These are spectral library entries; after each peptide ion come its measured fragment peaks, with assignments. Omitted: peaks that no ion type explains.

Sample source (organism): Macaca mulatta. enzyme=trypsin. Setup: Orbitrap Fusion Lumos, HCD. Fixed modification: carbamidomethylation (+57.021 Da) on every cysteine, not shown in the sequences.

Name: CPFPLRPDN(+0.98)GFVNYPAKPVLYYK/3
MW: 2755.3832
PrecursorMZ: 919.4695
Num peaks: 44
169.133 7 int(PV-CO)
197.128 9 int(PV)
258.091 16 b2
297.192 24 int(PAK)
310.176 34 y2
310.213 16 int(PVL)
405.160 58 b3
438.309 6 int(KPVL)
460.259 9 int(YPAK)
473.241 13 y3
539.819 29 y9^2
549.760 9 b9^2
578.269 7 b10^2
586.326 11 y4
606.397 15 int(PAKPVL)
621.341 6 y10^2
636.334 7 int(PVLYY)
651.804 21 b11^2
678.364 6 y11^2
694.351 13 int(PLRPDN(+0.98))
701.338 18 b12^2
758.355 33 b13^2
771.407 9 b6
782.446 67 y6
839.886 11 b14^2
910.537 8 y7
913.803 9 parent-NH3^3
981.576 16 y8
983.483 20 b8
1078.629 100 y9
1098.506 32 b9
1155.526 10 b10
1176.622 9 y20^2
1177.118 22 y20^2 13C
1241.687 19 y10
1302.592 26 b11
1355.732 20 y11
1373.671 8 a12
1401.659 18 b12
1498.682 9 b13-NH3
1515.703 28 b13
1650.768 14 a14
1651.771 17 a14 13C
1678.764 25 b14
Probability: 0.95

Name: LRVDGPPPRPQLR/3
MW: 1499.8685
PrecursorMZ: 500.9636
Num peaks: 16
175.119 24 y1
253.166 19 b2-NH3
270.192 8 b2
288.203 46 y2
311.173 25 b6-NH3^2
319.686 8 b6^2
480.791 10 y8^2
484.289 58 b4
495.293 22 parent-NH3^3
509.302 100 y9^2
513.316 17 y4
541.310 48 b5
566.815 13 y10^2
616.350 25 y11^2
749.441 24 y6-NH3
846.497 15 y7-NH3
Probability: 0.99

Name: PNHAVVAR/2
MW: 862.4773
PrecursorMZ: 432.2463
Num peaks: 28
110.071 64 imm(H)
112.086 3 imm(R-NH3)
158.092 5 y1-NH3
175.119 24 y1
184.108 10 a2
195.077 15 b2-NH3
209.103 10 int(HA)
212.103 23 b2
229.129 7 y2-NH3
252.110 16 int(NH)
308.171 5 int(HAV)
326.699 67 y6^2
331.151 5 b3-H2O
332.137 10 b3-NH3
345.225 17 y3
349.163 8 b3
375.208 12 y7-NH3^2
383.721 24 y7^2
403.172 8 b4-NH3
407.242 4 int(HAVV)
420.199 5 b4
423.239 7 parent-H2O^2
423.734 35 parent-NH3^2
444.294 56 y4
502.244 7 b5-NH3
515.331 100 y5
652.391 66 y6
766.434 26 y7
Probability: 0.99

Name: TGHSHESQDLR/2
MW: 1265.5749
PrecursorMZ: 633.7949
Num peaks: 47
158.092 2 y1-NH3
167.093 2 int(GH-CO)
175.119 12 y1
195.088 3 int(GH)
197.103 1 int(HS-CO)
207.089 1 int(HS-H2O)
225.098 12 int(HS)
267.110 2 int(HE)
268.141 2 a3
271.177 3 y2-NH3
278.125 7 b3-H2O
288.203 100 y2
296.136 25 b3
354.138 2 int(SHE)
355.173 3 a4
365.158 3 b4-H2O
383.168 12 b4
403.229 2 y3
442.716 3 y7^2
486.231 5 y8^2
490.199 3 b9^2
492.231 4 a5
502.217 4 b5-H2O
520.227 5 b5
531.287 2 y4
545.756 10 y9-H2O^2
554.761 19 y9^2
583.271 8 y10^2
601.300 1 y5-NH3
618.322 15 y5
621.272 2 a6
624.790 21 parent-H2O^2
631.258 2 b6-H2O
649.269 8 b6
729.353 2 y6-H2O
736.302 2 b7
747.364 22 y6
864.358 2 b8
867.399 2 y7-NH3
884.422 38 y7
953.443 5 y8-H2O
961.375 9 b9-H2O
971.454 49 y8
979.386 34 b9
1092.472 2 b10
1108.508 1 y9
1109.509 1 y9 13C
Probability: 0.99

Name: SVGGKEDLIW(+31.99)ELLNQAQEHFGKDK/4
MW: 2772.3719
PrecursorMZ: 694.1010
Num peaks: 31
159.113 100 a2
187.108 26 b2
245.110 4 y2-NH3
262.139 8 y2
348.120 17 int(W(+31.99)E)
447.258 7 y4
461.202 8 int(IW(+31.99)E)
530.268 7 y9^2
585.783 6 y10-NH3^2
623.804 7 b11^2
651.317 47 y11^2
673.318 10 b7
707.859 42 y12^2
713.381 13 y6-H2O
731.385 12 y6
755.891 9 y13-NH3^2
764.402 30 y13^2
786.402 49 b8
819.919 6 y14-H2O^2
820.416 12 y14-NH3^2
828.923 19 y14^2
860.434 6 y7
863.099 45 y22^3
899.484 27 b9
929.451 8 y15-NH3^2
929.946 16 y15-NH3^2 13C
937.956 26 y15^2
1059.526 20 y9
1173.081 6 y19^2
1173.579 13 y19^2 13C
1301.626 12 y11
Probability: 0.90

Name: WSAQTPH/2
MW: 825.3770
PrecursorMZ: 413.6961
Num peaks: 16
101.071 6 imm(Q)
110.071 44 imm(H)
156.077 43 y1
159.092 93 imm(W)
235.118 32 y2-H2O
246.126 12 a2
253.130 100 y2
274.119 7 b2
354.178 8 y3
405.183 5 parent-NH3^2
464.231 6 y4-H2O
465.210 7 y4-NH3
482.234 6 y4
553.274 13 y5
622.296 8 y6-H2O
640.305 27 y6
Probability: 0.99